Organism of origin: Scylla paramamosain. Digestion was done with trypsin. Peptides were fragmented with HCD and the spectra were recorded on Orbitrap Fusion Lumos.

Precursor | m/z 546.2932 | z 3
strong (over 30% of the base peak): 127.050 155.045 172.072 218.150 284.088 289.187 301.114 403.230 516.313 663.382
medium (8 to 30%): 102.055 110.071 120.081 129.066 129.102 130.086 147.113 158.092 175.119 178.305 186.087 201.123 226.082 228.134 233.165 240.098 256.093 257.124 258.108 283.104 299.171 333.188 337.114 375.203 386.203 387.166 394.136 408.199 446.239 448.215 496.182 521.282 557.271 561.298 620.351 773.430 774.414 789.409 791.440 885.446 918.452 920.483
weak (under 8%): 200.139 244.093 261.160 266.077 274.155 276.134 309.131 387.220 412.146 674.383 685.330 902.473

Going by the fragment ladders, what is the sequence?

Given a precursor m/z of 546.2932 and a charge of 3+, the neutral mass equals 1635.858 Da.

y ladder, starting at 19.018 for water plus a proton, read from the C-terminus:
y1 175.119: +156.101 = R
y3 333.188: +158.069 = tentatively A + S, or G + T, order unknown
y4 448.215: +115.027 = D
y5 561.298: +113.083 = L/I
y6 674.383: +113.085 = L/I
y7 789.409: +115.026 = D
y8 918.452: +129.043 = E
Step from the last y ion to MH+: 718.41 = a stretch that the mass alone does not identify

b series, N-terminal residue first, counted from a proton (1.007):
b(n) 309.131: +308.124 = a stretch that the mass alone does not identify
b(n) 408.199: +99.068 = V
b(n) 521.282: +113.083 = L/I
b(n) 620.351: +99.069 = V

Joining the ladders at b 620.351 and y 918.452: 99.07 = V

Sequence with mass gaps: [gap 308.124]VLVVEDLLD[gap 158.069]R. Read L as L or I.

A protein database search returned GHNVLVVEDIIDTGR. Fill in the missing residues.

308.124 = GHN (calculated 308.123)
158.069 = TG (calculated 158.069)
The peptide's calculated mass is 1635.858 Da.

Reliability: confident
Annotated peaks: 333.188 (y3), 561.298 (y5), 386.203 (y7-H2O++), 620.351 (b6), 448.215 (y4), 521.282 (b5), 408.199 (b4), 102.055 (imm E), 175.119 (y1), 110.071 (imm H), 789.409 (y7), 158.092 (y1-NH3), 918.452 (y8), 309.131 (b3), 674.383 (y6)